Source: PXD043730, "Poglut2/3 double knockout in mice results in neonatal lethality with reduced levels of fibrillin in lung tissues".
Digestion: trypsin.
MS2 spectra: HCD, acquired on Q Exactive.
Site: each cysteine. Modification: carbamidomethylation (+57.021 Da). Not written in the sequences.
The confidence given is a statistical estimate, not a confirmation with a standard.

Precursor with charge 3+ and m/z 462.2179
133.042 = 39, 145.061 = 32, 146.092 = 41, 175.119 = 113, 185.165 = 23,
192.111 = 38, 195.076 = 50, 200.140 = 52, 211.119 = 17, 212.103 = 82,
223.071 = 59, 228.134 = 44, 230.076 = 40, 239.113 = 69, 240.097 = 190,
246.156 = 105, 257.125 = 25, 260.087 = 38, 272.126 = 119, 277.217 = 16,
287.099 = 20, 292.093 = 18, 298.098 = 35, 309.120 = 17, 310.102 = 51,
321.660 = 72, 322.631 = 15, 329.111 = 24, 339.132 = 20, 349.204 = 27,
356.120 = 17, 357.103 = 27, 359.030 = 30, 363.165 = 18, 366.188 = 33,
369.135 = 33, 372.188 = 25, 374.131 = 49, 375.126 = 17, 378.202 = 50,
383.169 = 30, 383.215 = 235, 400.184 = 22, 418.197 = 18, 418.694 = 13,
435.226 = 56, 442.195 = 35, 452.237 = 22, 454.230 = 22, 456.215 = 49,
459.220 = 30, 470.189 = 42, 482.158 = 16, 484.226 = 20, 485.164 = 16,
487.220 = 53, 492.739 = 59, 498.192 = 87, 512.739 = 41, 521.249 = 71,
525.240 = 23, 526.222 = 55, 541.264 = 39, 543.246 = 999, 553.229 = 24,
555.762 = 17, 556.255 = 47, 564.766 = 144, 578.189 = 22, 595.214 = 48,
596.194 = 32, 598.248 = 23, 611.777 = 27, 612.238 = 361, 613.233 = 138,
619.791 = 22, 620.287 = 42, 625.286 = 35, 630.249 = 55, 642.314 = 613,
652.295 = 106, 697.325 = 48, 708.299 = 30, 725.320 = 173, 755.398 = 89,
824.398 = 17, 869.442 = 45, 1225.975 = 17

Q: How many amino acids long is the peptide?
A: Length: 12 residues.

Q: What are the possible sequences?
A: QQSGDNLVCHAR (prob. 99%)

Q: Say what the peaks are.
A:
133.042	imm(C(cam))
145.061	int(SG)
175.119	y1
192.111	y3^2+
200.140	int(NL-CO)
228.134	int(NL)
230.076	int(DN)
239.113	b2-H2O
240.097	b2-NH3
246.156	y2
257.125	b2
260.087	int(SGD)
272.126	y4^2+
287.099	int(GDN)
298.098	int(CH)
321.660	y5^2+
366.188	y3-NH3
369.135	int(CHA)
374.131	int(SGDN)
378.202	y6^2+
383.169	b4-H2O
383.215	y3
400.184	int(GDNL)
435.226	y7^2+
456.215	p-H2O^3+
484.226	y8-NH3^2+
492.739	y8^2+
498.192	b5-H2O
512.739	y9-NH3^2+
521.249	y9^2+
526.222	y4-NH3
543.246	y4
555.762	y10-H2O^2+
556.255	y10-NH3^2+
564.766	y10^2+
612.238	b6-H2O
619.791	y11-H2O^2+
620.287	y11-NH3^2+
625.286	y5-NH3
630.249	b6
642.314	y5
725.320	b7-H2O
755.398	y6
824.398	b8-H2O
869.442	y7

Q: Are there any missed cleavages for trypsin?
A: No, none.

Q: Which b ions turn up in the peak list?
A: b2 and b6.